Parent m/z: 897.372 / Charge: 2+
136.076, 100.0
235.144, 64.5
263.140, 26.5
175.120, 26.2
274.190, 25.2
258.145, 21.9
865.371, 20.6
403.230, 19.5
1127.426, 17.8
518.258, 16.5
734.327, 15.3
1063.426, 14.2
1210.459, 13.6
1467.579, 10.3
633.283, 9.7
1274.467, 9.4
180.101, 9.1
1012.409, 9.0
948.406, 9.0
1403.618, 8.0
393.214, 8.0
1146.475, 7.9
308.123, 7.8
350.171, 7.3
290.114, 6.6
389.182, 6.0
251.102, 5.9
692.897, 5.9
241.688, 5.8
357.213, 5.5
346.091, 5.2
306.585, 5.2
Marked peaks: 175.120 = y1, 274.190 = y2, 403.230 = y3, 518.258 = y4, 633.283 = y5, 734.327 = y6, 865.371 = y7, 1012.409 = y8, 1127.426 = y9, 1274.467 = y10, 263.140 = b2, 350.171 = b3, 948.406 = y8-CH4SO, 389.182 = b4-H2O, 235.144 = a2, 251.102 = internal YS, 258.145 = internal SGL, 290.114 = internal YSG-H2O, 308.123 = internal YSG, 136.076 = imm Y
Candidates:
- VYSGLM[Oxidation]DM[Oxidation]MTDDEVR | 95%
Calculated monoisotopic mass: 1792.7318 Da
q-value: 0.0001
Neutral mass: 1792.729 Da
Residues the ladder does not order: V1-Y2, G4-L5

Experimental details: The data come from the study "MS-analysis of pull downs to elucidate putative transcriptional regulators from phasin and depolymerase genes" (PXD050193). The sample derives from Cupriavidus necator H16. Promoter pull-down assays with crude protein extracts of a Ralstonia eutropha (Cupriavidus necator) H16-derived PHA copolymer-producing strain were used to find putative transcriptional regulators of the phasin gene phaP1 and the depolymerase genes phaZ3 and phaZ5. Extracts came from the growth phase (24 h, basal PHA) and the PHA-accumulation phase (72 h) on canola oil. Sample details: strain: Re2058/pCB113 (derived from H16); material: promoter pull-down eluate from crude protein extract; medium: mineral salts medium with canola oil and urea; treatment: promoter DNA pull-down. Protein cleavage by trypsin. Spectra from Q Exactive HF. The software merged each recognised isotope cluster into one peak at charge 1.